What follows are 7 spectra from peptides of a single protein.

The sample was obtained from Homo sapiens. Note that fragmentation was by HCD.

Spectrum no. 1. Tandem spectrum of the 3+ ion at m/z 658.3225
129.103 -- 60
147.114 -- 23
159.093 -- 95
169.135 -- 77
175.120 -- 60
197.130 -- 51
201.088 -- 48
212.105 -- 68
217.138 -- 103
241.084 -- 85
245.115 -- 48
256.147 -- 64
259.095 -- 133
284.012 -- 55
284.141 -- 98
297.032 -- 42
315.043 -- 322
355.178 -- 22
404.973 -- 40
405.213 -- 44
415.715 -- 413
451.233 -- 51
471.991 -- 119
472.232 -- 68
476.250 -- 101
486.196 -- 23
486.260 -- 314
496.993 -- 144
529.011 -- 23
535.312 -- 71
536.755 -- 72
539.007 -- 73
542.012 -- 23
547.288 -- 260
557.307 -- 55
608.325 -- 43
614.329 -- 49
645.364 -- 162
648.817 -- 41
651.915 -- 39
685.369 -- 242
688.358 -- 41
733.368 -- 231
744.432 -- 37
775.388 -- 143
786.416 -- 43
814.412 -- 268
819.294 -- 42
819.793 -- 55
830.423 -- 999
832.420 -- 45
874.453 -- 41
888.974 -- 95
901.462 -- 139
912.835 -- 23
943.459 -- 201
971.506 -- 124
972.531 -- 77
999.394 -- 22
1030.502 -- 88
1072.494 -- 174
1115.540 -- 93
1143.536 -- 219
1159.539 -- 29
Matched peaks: {"830.42": "y7", "415.72": "y7^2", "814.41": "b8", "547.29": "y5", "685.37": "b7", "733.37": "y6", "1143.54": "b11", "943.46": "b9", "1072.49": "b10", "901.46": "y8", "259.10": "int(EE)", "476.25": "y4", "284.14": "int(PW)", "159.09": "imm. W", "1115.54": "a11", "1030.50": "y9", "241.08": "int(EE-H2O)", "536.76": "b10^2", "472.23": "b9^2", "256.15": "int(PW-CO)", "175.12": "y1", "557.31": "b5", "451.23": "y8^2", "614.33": "b6", "201.09": "int(AE)", "405.21": "y3", "786.42": "a8", "1159.54": "y10", "355.18": "int(APW)"}
Proposed sequence: LRDATGAEEEAPWAATER [almost certain]

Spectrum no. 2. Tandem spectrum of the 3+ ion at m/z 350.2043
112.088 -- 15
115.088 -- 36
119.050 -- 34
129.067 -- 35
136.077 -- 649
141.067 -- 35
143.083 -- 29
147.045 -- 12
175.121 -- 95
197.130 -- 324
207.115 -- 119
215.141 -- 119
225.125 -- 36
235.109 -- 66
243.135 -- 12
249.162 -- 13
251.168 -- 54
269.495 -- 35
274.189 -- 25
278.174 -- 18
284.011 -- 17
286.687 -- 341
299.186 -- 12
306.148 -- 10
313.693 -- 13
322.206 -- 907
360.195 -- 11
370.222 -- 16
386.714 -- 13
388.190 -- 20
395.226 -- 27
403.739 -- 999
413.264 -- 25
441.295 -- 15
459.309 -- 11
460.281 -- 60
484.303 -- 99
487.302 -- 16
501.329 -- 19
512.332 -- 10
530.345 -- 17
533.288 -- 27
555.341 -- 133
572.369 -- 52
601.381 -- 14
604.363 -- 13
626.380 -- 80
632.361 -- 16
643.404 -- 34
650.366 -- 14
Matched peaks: {"403.74": "y7^2", "322.21": "y6^2", "136.08": "imm. Y", "286.69": "y5^2", "555.34": "y5-NH3", "215.14": "a2", "207.12": "int(YA-CO)", "484.30": "y4-NH3", "626.38": "y6-NH3", "235.11": "int(YA)", "460.28": "y8^2", "251.17": "y4^2", "572.37": "y5", "225.13": "b2-H2O", "115.09": "int(AA-CO)", "269.50": "y7^3", "643.40": "y6", "143.08": "int(AA)", "395.23": "y7-NH3^2", "413.26": "y3-NH3", "274.19": "y2", "388.19": "b3-H2O", "501.33": "y4", "278.17": "y5-NH3^2", "370.22": "int(AAAR)", "112.09": "imm. R-NH3", "313.69": "y6-NH3^2", "243.14": "b2", "299.19": "int(AAR)", "306.15": "int(YAA)"}
Proposed sequence: ELYAAARRV [almost certain]

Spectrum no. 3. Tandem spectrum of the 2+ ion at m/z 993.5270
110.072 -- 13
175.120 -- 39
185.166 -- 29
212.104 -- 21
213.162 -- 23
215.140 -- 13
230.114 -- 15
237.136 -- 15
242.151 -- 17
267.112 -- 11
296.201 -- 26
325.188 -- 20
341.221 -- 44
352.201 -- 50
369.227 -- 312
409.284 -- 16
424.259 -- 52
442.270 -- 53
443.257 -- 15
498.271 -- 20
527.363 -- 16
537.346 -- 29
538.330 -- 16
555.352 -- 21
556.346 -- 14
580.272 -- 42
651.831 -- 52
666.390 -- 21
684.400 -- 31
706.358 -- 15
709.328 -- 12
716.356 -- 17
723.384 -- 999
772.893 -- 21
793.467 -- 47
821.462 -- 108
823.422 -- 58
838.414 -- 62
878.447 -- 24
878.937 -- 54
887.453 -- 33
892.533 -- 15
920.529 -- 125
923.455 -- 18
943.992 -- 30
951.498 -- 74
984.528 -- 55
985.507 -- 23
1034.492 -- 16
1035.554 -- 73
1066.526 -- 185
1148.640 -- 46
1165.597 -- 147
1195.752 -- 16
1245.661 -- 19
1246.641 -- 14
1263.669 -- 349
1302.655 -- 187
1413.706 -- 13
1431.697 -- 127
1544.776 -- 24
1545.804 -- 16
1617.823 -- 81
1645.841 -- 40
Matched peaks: {"723.38": "y6", "1263.67": "b11", "369.23": "y3", "1302.66": "y11", "1066.53": "y9", "1165.60": "y10", "1431.70": "y12", "920.53": "b8", "821.46": "b7", "1617.82": "b14", "951.50": "y8", "1035.55": "b9", "838.41": "y7", "823.42": "y14^2", "984.53": "p-H2O^2", "878.94": "y15-NH3^2", "442.27": "b4", "651.83": "y11^2", "424.26": "b4-H2O", "352.20": "y3-NH3", "793.47": "a7", "1148.64": "b10", "341.22": "b3", "1645.84": "y14", "175.12": "y1", "887.45": "y15^2", "684.40": "b6", "943.99": "y16^2", "185.17": "a2", "537.35": "b5-H2O", "878.45": "y15-H2O^2", "1544.78": "y13", "213.16": "b2", "772.89": "y13^2", "666.39": "b6-H2O", "212.10": "int(QT-H2O)", "555.35": "b5", "498.27": "y4", "1245.66": "b11-H2O", "716.36": "y12^2", "242.15": "int(LQ)", "527.36": "a5", "538.33": "b5-NH3", "237.14": "int(HV)", "706.36": "y6-NH3", "892.53": "a8", "230.11": "int(QT)", "1246.64": "b11-NH3", "110.07": "imm. H", "215.14": "int(TL)", "267.11": "int(EH)"}
Proposed sequence: VLQTLEHVDLDPQEPPR [almost certain]

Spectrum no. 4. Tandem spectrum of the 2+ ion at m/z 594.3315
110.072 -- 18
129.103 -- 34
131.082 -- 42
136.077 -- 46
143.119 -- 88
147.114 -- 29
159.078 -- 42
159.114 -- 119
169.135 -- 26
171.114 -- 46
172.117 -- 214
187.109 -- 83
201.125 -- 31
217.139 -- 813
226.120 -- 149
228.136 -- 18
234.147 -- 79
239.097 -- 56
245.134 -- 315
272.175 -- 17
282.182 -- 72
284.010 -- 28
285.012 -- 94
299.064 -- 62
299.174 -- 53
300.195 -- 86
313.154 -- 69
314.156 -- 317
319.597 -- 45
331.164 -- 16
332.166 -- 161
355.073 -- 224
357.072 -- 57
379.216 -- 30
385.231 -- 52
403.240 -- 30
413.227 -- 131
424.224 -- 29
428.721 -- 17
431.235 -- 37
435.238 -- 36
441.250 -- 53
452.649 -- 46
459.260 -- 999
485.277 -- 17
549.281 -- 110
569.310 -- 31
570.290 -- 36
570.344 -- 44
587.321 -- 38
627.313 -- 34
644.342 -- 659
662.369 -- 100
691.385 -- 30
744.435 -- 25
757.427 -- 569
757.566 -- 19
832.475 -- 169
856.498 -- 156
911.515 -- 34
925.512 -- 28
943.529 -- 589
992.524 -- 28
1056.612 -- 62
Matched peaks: {"459.26": "y4", "217.14": "a2", "644.34": "y6", "943.53": "y9", "757.43": "y7", "314.16": "b3-H2O", "245.13": "b2", "332.17": "b3", "856.50": "y8", "226.12": "int(QP)", "413.23": "b4-H2O", "159.11": "int(SV-CO)", "143.12": "int(LG-CO)", "300.20": "int(LSV)", "187.11": "int(SV)", "234.15": "y2", "282.18": "int(LSV-H2O)", "313.15": "int(PQS)", "1056.61": "y10", "299.17": "int(LGQ)", "441.25": "y4-H2O", "171.11": "int(LG)", "587.32": "y5", "431.24": "b4", "570.29": "y5-NH3", "627.31": "y6-NH3", "129.10": "y1-H2O", "201.13": "int(LS)", "569.31": "y5-H2O", "379.22": "y7^2", "403.24": "a4", "147.11": "y1", "925.51": "y9-H2O"}
Proposed sequence: MLSVLGQPQSK [almost certain]

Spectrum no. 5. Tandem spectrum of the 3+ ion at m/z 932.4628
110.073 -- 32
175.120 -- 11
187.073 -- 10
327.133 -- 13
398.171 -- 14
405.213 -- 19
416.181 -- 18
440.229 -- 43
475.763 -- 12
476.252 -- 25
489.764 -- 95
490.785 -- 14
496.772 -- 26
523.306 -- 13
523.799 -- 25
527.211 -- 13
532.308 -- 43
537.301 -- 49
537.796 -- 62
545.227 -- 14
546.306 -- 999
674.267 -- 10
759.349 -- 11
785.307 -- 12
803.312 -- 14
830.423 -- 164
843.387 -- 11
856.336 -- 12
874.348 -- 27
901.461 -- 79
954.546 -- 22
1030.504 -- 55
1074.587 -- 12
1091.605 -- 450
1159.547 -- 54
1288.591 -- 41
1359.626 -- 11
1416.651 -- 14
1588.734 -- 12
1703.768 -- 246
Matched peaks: {"1703.77": "y16", "830.42": "y7", "901.46": "y8", "1030.50": "y9", "1159.55": "y10", "1288.59": "y11", "476.25": "y4", "405.21": "y3", "1416.65": "y13", "1588.73": "y15", "843.39": "y16-H2O^2", "175.12": "y1", "759.35": "y14^2", "1359.63": "y12"}
Proposed sequence: PGAQGVAELLRDATGAEEEAPWAATER [almost certain]

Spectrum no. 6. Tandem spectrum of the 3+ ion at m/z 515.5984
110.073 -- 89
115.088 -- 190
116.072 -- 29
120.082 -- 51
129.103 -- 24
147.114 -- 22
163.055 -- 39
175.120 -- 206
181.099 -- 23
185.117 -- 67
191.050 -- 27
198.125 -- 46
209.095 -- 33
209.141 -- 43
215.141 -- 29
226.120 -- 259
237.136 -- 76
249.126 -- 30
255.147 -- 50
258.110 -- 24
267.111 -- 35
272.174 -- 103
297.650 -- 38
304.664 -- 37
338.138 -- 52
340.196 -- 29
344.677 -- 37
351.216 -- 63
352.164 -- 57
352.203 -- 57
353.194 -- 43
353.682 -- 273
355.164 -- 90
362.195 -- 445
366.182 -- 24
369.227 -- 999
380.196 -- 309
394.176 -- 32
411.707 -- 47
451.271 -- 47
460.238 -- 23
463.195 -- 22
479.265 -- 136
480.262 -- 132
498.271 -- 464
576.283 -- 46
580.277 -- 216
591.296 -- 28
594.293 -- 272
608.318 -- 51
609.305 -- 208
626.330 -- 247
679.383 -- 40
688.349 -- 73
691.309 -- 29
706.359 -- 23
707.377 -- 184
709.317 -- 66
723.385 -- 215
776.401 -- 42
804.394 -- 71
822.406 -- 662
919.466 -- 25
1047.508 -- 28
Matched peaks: {"369.23": "y3", "822.41": "b7", "498.27": "y4", "362.20": "y6^2", "380.20": "b3", "353.68": "y6-NH3^2", "594.29": "b5", "226.12": "int(PQ)", "626.33": "y5", "580.28": "b10-NH3^2", "723.39": "y6", "609.31": "y5-NH3", "175.12": "y1", "707.38": "b6", "479.27": "b4", "480.26": "y4-H2O", "272.17": "y2", "355.16": "int(PQE)", "110.07": "imm. H", "237.14": "int(HV)", "804.39": "b7-H2O", "185.12": "y3^2", "351.22": "y3-H2O", "352.20": "a3", "352.16": "int(HVD)", "608.32": "y5-H2O", "255.15": "y2-NH3", "451.27": "a4", "411.71": "b7^2", "198.13": "int(PQ-CO)", "576.28": "b5-H2O", "209.14": "int(HV-CO)", "353.19": "y6-H2O^2", "679.38": "a6", "297.65": "b5^2", "304.66": "y5-H2O^2", "267.11": "int(EH)", "215.14": "a2", "919.47": "b8", "258.11": "int(QE)", "366.18": "int(EHV)", "706.36": "y6-NH3", "460.24": "b8^2"}
Proposed sequence: LEHVDLDPQEPPR [almost certain]

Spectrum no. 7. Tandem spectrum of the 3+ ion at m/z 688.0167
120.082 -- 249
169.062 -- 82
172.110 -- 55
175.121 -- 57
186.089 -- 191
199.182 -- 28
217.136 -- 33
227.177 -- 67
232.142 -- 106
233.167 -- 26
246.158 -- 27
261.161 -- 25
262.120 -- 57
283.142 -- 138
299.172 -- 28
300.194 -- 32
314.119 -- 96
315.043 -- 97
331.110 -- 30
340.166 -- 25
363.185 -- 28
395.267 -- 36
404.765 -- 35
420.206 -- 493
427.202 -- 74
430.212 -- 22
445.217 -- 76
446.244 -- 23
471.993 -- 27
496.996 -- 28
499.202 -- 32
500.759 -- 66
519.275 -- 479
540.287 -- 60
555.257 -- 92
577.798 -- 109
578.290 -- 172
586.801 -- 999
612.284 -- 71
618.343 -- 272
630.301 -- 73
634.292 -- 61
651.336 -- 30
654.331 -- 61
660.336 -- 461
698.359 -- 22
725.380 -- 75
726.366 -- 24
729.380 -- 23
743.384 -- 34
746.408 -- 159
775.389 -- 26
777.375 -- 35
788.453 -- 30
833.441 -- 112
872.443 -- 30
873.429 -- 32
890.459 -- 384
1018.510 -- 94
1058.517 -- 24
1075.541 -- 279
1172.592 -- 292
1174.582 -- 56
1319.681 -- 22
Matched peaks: {"586.80": "y12^2", "420.21": "y4", "519.28": "y5", "660.34": "y13^2", "890.46": "b7", "1172.59": "b10", "1075.54": "y11", "618.34": "y6", "120.08": "imm. F", "186.09": "int(GQ)", "578.29": "y12-NH3^2", "746.41": "y7", "283.14": "int(PGQ)", "833.44": "y8", "577.80": "y12-H2O^2", "232.14": "y2", "1018.51": "y10", "555.26": "int(PGQGSQ)", "725.38": "b6-H2O", "630.30": "b5", "612.28": "b5-H2O", "227.18": "int(LL)", "500.76": "y10-H2O^2", "175.12": "y1", "743.38": "b6", "499.20": "b4-H2O", "873.43": "b7-NH3", "300.19": "int(SVL)", "651.34": "y13-H2O^2", "331.11": "b2", "872.44": "b7-H2O", "363.19": "y3", "199.18": "int(LL-CO)", "233.17": "int(LF-CO)", "340.17": "int(PGQG)", "261.16": "int(LF)", "1058.52": "y11-NH3", "726.37": "b6-NH3", "729.38": "y7-NH3", "1319.68": "y13", "430.21": "int(FPGQ)"}
Proposed sequence: (ac)-QC(cam)SVLLFPGQGSQVVGMGR [almost certain]

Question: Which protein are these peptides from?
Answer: Malonyl-CoA-acyl carrier protein transacylase, mitochondrial (MCAT, Q8IVS2).

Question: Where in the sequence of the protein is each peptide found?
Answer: PGAQGVAELLRDATGAEEEAPWAATER (30-56), LRDATGAEEEAPWAATER (39-56), QCSVLLFPGQGSQVVGMGR (61-79), ELYAAARRV (89-97), MLSVLGQPQSK (193-203), VLQTLEHVDLDPQEPPR (374-390), LEHVDLDPQEPPR (378-390).

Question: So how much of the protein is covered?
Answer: Out of 390 residues, 83; that is 21%.